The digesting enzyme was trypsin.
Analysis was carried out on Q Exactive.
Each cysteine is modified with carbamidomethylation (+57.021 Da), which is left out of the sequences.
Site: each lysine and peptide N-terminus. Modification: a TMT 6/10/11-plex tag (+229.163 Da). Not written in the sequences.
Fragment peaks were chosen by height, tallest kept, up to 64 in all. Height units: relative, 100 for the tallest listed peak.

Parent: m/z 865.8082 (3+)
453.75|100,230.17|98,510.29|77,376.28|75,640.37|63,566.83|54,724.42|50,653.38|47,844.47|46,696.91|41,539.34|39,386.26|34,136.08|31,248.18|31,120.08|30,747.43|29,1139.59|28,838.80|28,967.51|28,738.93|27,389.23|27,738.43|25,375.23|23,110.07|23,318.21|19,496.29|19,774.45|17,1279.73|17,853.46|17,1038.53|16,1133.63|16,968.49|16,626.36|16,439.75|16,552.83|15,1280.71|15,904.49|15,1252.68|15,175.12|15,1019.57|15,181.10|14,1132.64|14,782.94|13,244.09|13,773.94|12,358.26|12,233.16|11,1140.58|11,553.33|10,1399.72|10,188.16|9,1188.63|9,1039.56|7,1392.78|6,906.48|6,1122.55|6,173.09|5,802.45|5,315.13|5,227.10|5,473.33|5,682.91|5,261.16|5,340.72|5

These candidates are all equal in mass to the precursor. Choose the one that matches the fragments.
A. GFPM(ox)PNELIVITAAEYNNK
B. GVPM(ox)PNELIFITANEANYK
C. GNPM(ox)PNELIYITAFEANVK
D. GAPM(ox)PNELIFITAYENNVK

B, namely GVPM(ox)PNELIFITANEANYK. Count the b and y ions that match: 5 for A, 10 for B, 1 for C and 2 for D.

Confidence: 0.90
Interpreted peaks: imm(F) = 120.08; imm(Y) = 136.08; cleaved tag = 230.17; int ANE = 315.13; a2 = 358.26; y1 = 376.28; b2 = 386.26; y2 = 539.34; y3 = 653.38; y4 = 724.42; parent-CH4SO^3 = 844.47; y5 = 853.46; y6 = 967.51; y7 = 1038.53; y8-NH3 = 1122.55; y8 = 1139.59; y9 = 1252.68; b10-CH4SO = 1279.73